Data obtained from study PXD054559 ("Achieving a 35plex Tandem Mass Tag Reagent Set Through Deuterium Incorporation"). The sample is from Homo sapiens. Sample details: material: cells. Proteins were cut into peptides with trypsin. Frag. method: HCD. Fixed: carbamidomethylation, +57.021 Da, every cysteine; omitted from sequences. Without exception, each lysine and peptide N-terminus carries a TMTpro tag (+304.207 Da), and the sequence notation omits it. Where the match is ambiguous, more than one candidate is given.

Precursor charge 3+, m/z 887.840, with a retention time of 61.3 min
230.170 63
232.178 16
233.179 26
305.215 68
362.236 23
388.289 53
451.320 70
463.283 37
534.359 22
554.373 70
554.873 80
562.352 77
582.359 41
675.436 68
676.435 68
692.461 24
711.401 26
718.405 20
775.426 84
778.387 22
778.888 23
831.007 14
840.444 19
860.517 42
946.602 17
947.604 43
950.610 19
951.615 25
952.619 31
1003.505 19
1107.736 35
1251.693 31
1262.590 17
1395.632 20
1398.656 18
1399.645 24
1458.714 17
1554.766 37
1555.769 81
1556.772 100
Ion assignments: [(554.873, "b5^2+ 13C"), (562.352, "b3"), (451.320, "y1"), (554.373, "b5^2+"), (675.436, "b4"), (305.215, "intact tag"), (582.359, "y2"), (463.283, "b2"), (1554.766, "y10"), (1107.736, "b5"), (711.401, "y3"), (362.236, "b1"), (534.359, "a3"), (840.444, "y4"), (1003.505, "y5")]
Leading candidate: GTVIKPPVEEYEEMK
Confidence: confident
Modifications: only the fixed ones
Elemental formula: C102[13C]21H200N20[15N]6O35S
Calculated monoisotopic mass: 2660.4917 Da
Explained intensity: 43%
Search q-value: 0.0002
Protein's organism: Homo sapiens
Residues whose order the peaks leave open: P6-E10